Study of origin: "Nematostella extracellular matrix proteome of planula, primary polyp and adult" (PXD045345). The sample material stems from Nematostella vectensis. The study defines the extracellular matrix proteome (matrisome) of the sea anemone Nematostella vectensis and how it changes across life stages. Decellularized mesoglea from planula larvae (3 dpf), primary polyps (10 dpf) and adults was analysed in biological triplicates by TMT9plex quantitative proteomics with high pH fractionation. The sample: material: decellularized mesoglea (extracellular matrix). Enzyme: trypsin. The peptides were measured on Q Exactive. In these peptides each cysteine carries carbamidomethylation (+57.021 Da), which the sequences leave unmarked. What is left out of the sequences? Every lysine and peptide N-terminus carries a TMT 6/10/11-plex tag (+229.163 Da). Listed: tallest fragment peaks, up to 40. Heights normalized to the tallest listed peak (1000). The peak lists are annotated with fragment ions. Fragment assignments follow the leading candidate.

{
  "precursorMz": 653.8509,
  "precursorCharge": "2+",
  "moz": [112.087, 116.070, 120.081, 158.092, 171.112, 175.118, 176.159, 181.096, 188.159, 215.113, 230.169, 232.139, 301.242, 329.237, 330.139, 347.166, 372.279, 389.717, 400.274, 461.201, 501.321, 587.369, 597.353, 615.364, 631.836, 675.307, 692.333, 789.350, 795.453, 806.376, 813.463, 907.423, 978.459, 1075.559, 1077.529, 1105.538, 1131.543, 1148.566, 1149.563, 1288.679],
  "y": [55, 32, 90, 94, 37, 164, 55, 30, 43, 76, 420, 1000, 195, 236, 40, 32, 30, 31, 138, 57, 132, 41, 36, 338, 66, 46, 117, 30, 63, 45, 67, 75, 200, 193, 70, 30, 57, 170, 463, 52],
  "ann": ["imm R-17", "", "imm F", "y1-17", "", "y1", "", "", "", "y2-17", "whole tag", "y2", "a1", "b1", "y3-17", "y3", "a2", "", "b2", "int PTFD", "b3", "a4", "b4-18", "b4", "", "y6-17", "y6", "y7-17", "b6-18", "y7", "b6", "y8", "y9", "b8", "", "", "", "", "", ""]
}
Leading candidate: VATNPTFDGR
Est. probability: 99%
Not ruled out: none
Monoisotopic mass: 1305.6880 Da | Precursor error: -0.6 ppm | Explained intensity: 78% | Cleavages seen: 8 of 9 | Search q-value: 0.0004 | From protein: GB1/RHD3-type G domain-containing protein (NEMVEDRAFT_v1g99345, A7RZT7) | Residues: 249-258 | Neutral mass: 1305.687 Da